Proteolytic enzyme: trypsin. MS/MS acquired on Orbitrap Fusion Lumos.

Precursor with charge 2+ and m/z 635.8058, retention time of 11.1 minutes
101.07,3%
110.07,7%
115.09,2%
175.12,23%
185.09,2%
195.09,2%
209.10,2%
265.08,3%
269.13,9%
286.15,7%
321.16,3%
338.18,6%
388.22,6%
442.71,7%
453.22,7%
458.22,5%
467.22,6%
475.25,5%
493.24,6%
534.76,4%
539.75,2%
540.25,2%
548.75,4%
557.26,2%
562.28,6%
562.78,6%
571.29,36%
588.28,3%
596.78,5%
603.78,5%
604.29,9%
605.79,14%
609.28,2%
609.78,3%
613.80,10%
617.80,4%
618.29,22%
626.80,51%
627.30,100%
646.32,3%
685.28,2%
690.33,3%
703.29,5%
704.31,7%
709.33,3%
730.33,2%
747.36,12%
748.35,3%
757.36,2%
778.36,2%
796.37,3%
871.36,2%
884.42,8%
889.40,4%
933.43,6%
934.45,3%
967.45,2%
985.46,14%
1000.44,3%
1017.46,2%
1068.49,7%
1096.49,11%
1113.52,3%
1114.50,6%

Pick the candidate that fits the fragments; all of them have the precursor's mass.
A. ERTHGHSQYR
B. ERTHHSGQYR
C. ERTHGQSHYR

C, that is, ERTHGQSHYR.

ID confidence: 99%
Ion assignments: Q immonium (101.07), H immonium (110.07), y1 (175.12), int HG (195.09), b2-17 (269.13), b2 (286.15), y2-17 (321.16), y2 (338.18), y7^2 (442.71), y3-17 (458.22), b8^2 (467.22), y3 (475.25), y8^2 (493.24), b9-18^2 (539.75), b9-17^2 (540.25), b9^2 (548.75), y4 (562.28), y9-17^2 (562.78), y9^2 (571.29), precursor-18^2 (626.80), precursor-17^2 (627.30), y5 (690.33), b6 (709.33), y6-17 (730.33), y6 (747.36), b7-18 (778.36), b7 (796.37), y7 (884.42), b8 (933.43), y8-18 (967.45), y8 (985.46), b9 (1096.49)